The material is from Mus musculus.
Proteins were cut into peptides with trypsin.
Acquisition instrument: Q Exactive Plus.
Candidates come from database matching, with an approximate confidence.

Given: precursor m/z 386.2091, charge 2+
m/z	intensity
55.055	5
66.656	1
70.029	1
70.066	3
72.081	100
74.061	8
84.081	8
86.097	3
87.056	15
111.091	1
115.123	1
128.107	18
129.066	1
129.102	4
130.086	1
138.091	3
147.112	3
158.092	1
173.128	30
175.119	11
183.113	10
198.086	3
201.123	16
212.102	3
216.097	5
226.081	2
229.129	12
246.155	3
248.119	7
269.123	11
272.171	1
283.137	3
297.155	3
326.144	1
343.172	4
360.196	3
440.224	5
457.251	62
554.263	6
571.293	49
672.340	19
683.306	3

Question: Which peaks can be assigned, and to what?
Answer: 175.119 [y1 +R], 246.155 [y2 +A], 360.196 [y3 +N], 457.251 [y4 +P], 229.129 [y4++], 571.293 [y5 +N], 672.340 [y6 +T], 201.123 [b2 +VT], 158.092 [y1-NH3], 343.172 [y3-NH3], 440.224 [y4-NH3], 554.263 [y5-NH3], 183.113 [b2-H2O], 297.155 [b3-H2O], 173.128 [a2], 198.086 [int(TN-H2O)], 212.102 [int(NP)], 216.097 [int(TN)], 283.137 [int(PNA)], 326.144 [int(NPN)], 70.066 [immonium P], 72.081 [immonium V], 74.061 [immonium T], 87.056 [immonium N]

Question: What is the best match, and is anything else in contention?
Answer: VTNPNAR
Match confidence: very high

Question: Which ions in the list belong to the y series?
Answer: y1, y2, y3, y4, y5 and y6.

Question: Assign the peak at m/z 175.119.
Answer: Peak at m/z 175.119, assigned y1: the last residue (R), charge 1+.